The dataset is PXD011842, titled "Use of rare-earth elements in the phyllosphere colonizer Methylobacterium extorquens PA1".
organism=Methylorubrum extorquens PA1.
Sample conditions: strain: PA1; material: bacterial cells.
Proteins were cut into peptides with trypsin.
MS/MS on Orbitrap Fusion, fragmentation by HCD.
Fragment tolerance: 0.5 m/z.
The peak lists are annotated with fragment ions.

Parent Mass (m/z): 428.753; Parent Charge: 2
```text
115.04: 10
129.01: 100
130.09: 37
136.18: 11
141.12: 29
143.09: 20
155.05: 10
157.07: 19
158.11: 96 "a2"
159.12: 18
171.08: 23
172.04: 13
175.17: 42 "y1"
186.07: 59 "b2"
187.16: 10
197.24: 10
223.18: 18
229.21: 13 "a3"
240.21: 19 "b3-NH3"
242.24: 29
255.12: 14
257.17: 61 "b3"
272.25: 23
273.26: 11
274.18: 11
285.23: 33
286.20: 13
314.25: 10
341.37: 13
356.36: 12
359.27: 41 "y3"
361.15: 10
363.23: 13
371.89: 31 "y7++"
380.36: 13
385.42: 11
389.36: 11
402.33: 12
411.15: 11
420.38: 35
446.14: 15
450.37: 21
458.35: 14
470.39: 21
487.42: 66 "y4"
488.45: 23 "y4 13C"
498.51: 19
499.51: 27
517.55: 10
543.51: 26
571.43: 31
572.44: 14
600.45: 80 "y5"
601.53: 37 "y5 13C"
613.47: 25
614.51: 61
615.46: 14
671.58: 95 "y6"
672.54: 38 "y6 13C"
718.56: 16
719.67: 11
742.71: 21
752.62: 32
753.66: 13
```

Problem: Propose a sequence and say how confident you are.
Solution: NAALQALR
Probability correct: 99%

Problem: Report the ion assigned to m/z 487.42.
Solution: The peak at m/z 487.42 belongs to y4, i.e. the last 4 residues (QALR), charge 1+.

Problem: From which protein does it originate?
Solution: Putative ATP-independent RNA helicase, DEAD/DEAH-box family protein (TK0001_0872, A0A2N9AJF3), residues 282 to 289 (not unique: other genes encoding it, 1).

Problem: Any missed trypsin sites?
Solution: None.